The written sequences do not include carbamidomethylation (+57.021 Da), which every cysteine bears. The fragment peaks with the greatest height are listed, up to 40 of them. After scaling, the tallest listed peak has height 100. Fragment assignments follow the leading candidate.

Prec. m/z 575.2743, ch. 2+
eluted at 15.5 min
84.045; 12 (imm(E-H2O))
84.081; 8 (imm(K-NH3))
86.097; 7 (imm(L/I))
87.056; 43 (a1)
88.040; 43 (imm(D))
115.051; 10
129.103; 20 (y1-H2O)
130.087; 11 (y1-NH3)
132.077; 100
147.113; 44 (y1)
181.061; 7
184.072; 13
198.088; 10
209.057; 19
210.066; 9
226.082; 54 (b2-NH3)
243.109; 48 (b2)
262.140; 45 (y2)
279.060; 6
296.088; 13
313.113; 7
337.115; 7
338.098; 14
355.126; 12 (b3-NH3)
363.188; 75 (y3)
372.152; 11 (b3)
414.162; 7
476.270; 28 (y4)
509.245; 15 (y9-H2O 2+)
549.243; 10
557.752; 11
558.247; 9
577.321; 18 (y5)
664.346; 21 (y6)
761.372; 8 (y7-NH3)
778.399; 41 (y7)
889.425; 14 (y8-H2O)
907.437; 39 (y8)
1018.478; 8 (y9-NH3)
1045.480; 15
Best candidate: NQENSTLTDK
Match confidence: near certain
Next best: none in contention
Theoretical neutral mass: 1148.5309 Da
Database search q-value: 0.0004
Protein match: Dolichyl-diphosphooligosaccharide--protein glycosyltransferase subunit 1 (ribo-1, Q9GZH4)
Organism: Caenorhabditis elegans
Neutral mass: 1148.534 Da

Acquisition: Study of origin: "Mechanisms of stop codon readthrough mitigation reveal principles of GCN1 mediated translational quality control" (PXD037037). Species listed for the study: Caenorhabditis elegans and Homo sapiens. The proteins had been digested by trypsin. Acquired on Q Exactive HF with HCD.